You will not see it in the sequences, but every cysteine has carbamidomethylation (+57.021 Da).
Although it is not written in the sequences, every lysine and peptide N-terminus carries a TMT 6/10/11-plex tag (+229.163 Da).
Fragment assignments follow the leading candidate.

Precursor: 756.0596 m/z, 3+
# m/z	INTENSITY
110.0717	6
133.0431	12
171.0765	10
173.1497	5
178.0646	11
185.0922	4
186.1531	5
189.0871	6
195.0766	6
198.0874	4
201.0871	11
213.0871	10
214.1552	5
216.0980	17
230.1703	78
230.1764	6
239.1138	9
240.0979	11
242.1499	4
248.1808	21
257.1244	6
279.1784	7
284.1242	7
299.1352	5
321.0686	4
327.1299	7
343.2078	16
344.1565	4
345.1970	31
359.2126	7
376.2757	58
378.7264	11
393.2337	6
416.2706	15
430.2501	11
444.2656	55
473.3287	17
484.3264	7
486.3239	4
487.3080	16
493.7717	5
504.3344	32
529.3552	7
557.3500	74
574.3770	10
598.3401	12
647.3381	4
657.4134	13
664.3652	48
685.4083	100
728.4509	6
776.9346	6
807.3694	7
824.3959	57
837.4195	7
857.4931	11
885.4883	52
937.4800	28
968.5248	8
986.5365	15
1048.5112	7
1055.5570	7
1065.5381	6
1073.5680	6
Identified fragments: 376.2757 [y1], 504.3344 [y2], 664.3652 [y3], 824.3959 [y4], 937.4800 [y5], 1065.5381 [y6], 345.1970 [b1], 444.2656 [b2], 557.3500 [b3], 685.4083 [b4], 885.4883 [b6], 986.5365 [b7], 1073.5680 [b8], 486.3239 [y2-H2O], 487.3080 [y2-NH3], 647.3381 [y3-NH3], 807.3694 [y4-NH3], 1048.5112 [y6-NH3], 968.5248 [b7-H2O], 1055.5570 [b8-H2O], 416.2706 [a2], 529.3552 [a3], 657.4134 [a4], 857.4931 [a6], 171.0765 [internal TS-H2O], 189.0871 [internal TS], 198.0874 [internal SQ-H2O], 201.0871 [internal AE], 214.1552 [internal LQ-CO], 216.0980 [internal SQ], 242.1499 [internal LQ], 257.1244 [internal QQ], 321.0686 [internal CC], 344.1565 [internal SQQ], 133.0431 [imm(C(cam))], 230.1703 [cleaved tag]
First choice: DVLQAETSQQLCCQK
Confidence in the match: very high, 99%
Formula: C88[13C]8H162N24[15N]2O32S2
Cleavages seen: 13 of 14
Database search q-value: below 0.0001
Source protein: Sorting nexin-6 (SNX6, Q9UNH7)
Location: 336-350
Taxon: Homo sapiens
Precursor neutral mass: 2265.157 Da
Stretches of unproven order: A5-E6

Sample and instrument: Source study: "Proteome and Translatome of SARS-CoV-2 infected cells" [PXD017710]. Biological source: Homo sapiens. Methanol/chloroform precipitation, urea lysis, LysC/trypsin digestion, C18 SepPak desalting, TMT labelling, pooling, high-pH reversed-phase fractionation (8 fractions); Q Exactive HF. Recorded for this sample: run type: fraction series; material: cells; fraction: 4. Proteins were proteolysed with trypsin. Fragment spectra were generated by HCD and measured on Q Exactive HF.